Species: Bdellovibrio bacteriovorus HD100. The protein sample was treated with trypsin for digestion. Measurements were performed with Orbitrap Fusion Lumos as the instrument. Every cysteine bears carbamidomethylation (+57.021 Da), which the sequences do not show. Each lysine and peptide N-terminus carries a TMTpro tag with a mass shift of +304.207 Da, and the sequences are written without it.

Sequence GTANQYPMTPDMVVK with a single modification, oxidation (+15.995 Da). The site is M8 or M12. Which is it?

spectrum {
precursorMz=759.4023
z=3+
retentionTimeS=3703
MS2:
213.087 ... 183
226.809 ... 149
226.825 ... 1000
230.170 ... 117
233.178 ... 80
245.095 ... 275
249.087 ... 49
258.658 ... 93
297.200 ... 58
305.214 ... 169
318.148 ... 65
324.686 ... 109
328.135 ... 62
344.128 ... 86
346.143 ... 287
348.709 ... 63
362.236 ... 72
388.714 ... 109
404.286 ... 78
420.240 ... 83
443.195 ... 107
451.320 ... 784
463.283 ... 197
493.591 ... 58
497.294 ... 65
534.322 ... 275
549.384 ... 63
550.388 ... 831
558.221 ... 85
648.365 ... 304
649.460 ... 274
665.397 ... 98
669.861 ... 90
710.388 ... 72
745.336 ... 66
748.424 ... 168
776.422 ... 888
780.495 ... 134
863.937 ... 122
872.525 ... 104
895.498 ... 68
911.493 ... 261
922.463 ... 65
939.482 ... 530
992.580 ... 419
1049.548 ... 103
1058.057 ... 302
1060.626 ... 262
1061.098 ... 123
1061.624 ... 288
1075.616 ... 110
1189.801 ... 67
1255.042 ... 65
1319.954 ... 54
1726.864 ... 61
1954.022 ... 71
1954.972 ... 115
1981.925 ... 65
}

M8 is the site: GTANQYPM(+15.99)TPDMVVK. Fits M8, not M12: y4 at 780.495 and y6 at 992.580.

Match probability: 99%
Fragment ions:
- int. PD, 213.087
- int. PM(+15.99), 245.095
- whole tag, 305.214
- int. PM(+15.99)T-H2O, 328.135
- int. PDM, 344.128
- int. PM(+15.99)T, 346.143
- b1, 362.236
- int. PM(+15.99)TP, 443.195
- y1, 451.320
- b2, 463.283
- b3, 534.322
- y2, 550.388
- int. PM(+15.99)TPD, 558.221
- b4, 648.365
- y3, 649.460
- a5, 748.424
- b5, 776.422
- y4, 780.495
- a6, 911.493
- b6-NH3, 922.463
- b6, 939.482
- y6, 992.580
- y7-H2O, 1075.616